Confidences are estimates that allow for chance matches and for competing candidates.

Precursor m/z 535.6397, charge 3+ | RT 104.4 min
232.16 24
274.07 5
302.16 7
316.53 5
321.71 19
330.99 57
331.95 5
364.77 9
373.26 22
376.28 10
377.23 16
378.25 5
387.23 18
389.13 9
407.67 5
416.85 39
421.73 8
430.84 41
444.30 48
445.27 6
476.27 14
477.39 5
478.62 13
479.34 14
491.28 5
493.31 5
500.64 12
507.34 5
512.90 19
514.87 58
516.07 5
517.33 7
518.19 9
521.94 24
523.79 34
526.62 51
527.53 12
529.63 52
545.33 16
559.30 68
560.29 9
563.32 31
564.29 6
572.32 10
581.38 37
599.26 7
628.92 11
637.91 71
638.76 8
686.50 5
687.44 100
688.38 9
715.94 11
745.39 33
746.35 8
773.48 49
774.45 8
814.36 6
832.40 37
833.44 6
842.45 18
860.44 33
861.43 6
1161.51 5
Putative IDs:
#1 (+229.16)-FVSPLSWDLVGR: confident, 99%
Modified residues: a TMT 6/10/11-plex tag on the N-terminus; Share of listed intensity explained: 82%; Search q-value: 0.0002; Protein: Phospholipid-transporting ATPase ABCA1 (Abca1, P41233); Location: 1840-1851
Peak identities: 232.16 [y2], 330.99 [y3 or b4++], 373.26 [y6++], 377.23 [b1], 378.25 [b1 13C], 387.23 [b5++], 407.67 [y7-H2O++], 416.85 [y7++], 421.73 [b6-H2O++], 430.84 [b6++], 444.30 [y4], 445.27 [y4 13C], 476.27 [b2], 477.39 [b2 13C], 512.90 [y9-H2O++], 514.87 [b7-H2O++], 521.94 [y9++], 523.79 [b7++], 529.63 [precursor-H2O+++], 545.33 [b3-H2O], 559.30 [y5], 560.29 [y5 13C], 563.32 [b3], 564.29 [b3 13C], 572.32 [b8-H2O++], 581.38 [b8++], 628.92 [b9-H2O++], 637.91 [b9++], 687.44 [b10++], 715.94 [b11++], 745.39 [y6], 746.35 [y6 13C], 773.48 [b5], 774.45 [b5 13C], 814.36 [y7-H2O], 832.40 [y7], 833.44 [y7 13C], 842.45 [b6-H2O], 860.44 [b6], 861.43 [b6 13C], 1161.51 [b8]

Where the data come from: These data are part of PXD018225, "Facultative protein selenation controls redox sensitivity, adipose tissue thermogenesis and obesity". organism=Mus musculus. The digest was prepared with trypsin. MS2 spectra: CID, acquired on LTQ Orbitrap Velos. Fragment m/z values are accurate only to about 0.5.